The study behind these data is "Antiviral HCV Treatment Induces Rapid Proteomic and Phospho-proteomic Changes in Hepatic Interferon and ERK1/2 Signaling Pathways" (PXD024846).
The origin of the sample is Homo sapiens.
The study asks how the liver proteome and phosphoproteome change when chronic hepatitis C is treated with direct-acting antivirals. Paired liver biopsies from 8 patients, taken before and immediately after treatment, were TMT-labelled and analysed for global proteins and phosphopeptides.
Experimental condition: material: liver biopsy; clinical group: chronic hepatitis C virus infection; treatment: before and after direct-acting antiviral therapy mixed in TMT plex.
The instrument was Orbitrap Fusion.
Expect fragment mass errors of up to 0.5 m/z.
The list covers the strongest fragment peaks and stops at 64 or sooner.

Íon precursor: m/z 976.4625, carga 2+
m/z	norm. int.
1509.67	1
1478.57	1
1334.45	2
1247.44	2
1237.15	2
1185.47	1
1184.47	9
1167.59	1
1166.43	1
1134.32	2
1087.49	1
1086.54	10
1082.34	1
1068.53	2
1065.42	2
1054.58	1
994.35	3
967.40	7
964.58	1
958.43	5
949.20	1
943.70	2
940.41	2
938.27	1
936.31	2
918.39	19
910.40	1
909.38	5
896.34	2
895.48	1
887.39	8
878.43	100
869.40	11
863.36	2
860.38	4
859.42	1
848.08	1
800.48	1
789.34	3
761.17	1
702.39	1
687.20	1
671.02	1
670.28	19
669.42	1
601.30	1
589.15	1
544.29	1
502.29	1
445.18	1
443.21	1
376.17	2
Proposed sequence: [TMT6plex]-GGVTGS[Phospho]PEASISGS[Phospho]K[TMT6plex]
Confidence: fair, 70%
Other possibilities: [TMT6plex]-GGVTGS[Phospho]PEASIS[Phospho]GSK[TMT6plex] [speculative, 30%]
Too few site-determining ions to place the modification firmly.
From protein: Neuroblast differentiation-associated protein AHNAK (AHNAK, Q09666); Measured neutral mass: 1950.910 Da
Fragment assignments (best match): 376.17 -> y1; 887.39 -> y6; 958.43 -> y7; 1184.47 -> y9; 994.35 -> b8; 1065.42 -> b9; 502.29 -> y3-H3PO4; 702.39 -> y5-H3PO4; 789.34 -> y6-H3PO4; 869.40 -> y6-H2O; 860.38 -> y7-H3PO4; 1086.54 -> y9-H3PO4; 896.34 -> b8-H3PO4; 967.40 -> b9-H3PO4; 1134.32 -> b10-H2O; 1167.59 -> b11-H3PO4; 1478.57 -> b14-H3PO4; 670.28 -> b6-H3PO4 or y4-NH3; 1185.47 -> y9 isotope